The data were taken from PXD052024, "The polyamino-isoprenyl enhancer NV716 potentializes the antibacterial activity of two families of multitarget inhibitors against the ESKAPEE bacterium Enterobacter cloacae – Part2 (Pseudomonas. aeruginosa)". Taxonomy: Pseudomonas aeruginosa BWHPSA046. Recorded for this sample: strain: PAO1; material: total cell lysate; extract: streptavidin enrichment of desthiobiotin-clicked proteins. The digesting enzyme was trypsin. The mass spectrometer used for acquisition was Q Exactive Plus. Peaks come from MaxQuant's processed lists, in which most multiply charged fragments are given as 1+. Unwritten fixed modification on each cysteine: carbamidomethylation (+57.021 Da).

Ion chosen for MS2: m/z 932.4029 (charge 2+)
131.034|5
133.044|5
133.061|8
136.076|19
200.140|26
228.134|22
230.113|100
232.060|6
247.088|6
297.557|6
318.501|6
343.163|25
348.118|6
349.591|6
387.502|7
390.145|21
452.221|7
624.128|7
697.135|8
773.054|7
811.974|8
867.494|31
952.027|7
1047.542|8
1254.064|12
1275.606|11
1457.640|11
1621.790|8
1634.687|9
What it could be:
- NLDPSSM(ox)SHTLGAFCPN | highly likely
Modifications: oxidation on M7
Elemental formula: C77H118N22O28S2
Error: -0.8 ppm
Share of listed intensity explained: 55%
Cleavages seen: 5 of 16
Source protein: Protein-export protein SecB (secB, Q9HU56)
Protein positions: 95-111
Specificity: one end was not made by the enzyme
Peaks accounted for:
- imm C(cam), 133.044
- y1, 133.061
- a2, 200.140
- b2, 228.134
- y2, 230.113
- b3, 343.163
- y3, 390.145
- b14-NH3, 1457.640
- b15, 1634.687